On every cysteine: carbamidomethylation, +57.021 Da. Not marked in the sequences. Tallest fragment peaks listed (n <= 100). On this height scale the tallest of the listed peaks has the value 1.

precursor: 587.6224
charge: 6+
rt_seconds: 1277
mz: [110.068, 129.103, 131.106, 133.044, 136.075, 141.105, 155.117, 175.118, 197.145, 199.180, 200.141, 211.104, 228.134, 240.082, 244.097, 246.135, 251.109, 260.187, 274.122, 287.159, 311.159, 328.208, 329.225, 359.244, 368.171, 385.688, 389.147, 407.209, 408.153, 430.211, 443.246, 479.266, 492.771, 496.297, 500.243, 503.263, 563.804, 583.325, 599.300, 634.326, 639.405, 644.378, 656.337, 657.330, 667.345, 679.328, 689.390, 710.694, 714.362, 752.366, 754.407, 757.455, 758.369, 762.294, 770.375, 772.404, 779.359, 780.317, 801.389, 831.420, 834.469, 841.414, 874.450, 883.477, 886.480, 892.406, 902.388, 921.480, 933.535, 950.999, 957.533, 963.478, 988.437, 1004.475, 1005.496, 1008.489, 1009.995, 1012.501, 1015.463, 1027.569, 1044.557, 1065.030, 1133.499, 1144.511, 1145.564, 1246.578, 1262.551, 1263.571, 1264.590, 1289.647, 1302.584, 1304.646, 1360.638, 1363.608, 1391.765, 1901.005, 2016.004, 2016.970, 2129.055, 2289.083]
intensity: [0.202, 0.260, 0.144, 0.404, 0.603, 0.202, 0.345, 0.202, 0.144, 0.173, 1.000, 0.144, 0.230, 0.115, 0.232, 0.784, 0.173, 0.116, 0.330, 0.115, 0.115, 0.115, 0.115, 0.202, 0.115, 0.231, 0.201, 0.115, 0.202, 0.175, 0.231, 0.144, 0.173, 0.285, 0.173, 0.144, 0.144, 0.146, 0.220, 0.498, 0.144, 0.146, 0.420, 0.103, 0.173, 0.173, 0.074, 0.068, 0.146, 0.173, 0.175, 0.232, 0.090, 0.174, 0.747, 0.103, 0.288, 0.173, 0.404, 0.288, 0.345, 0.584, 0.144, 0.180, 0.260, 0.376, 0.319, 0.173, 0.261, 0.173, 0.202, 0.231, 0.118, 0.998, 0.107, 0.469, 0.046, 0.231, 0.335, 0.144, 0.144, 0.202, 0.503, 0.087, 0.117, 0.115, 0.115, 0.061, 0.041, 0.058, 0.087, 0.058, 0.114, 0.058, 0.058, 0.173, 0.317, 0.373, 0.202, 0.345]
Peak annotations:
| m/z | ion |
|---|---|
| 133.044 | imm C(cam) |
| 136.075 | imm Y |
| 175.118 | y1 |
| 200.141 | a2 |
| 211.104 | b2-NH3 |
| 228.134 | b2 |
| 359.244 | y3 |
| 385.688 | y6²⁺ |
| 389.147 | int(CLD) |
| 479.266 | y4-NH3 |
| 496.297 | y4 |
| 634.326 | y16³⁺ |
| 656.337 | y5 |
| 770.375 | y6 |
| 801.389 | y20³⁺ |
| 841.414 | y7 |
| 988.437 | b8-H2O |
| 1004.475 | y8 |
| 1008.489 | y17²⁺ |
| 1065.030 | y18²⁺ |
| 1133.499 | y9 |
| 1262.551 | y10 |
| 2016.004 | y17 |
| 2129.055 | y18 |
| 2289.083 | y19 |
Matches:
1. NLNEKDYELLCLDGTRKPVEEYANCHLAR, very strong
Mods: only the fixed ones | Backbone bonds with an ion: 15 of 28 | Protein: Serotransferrin (TF, P02787) | Residues: 572-600 | Residues the ladder does not order: N1-L2, N3-L9, G14-V19, L27-A28

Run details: The study covers Homo sapiens and Trypanosoma cruzi cruzi. Proteins were cut into peptides with trypsin. Data were collected on TripleTOF 6600.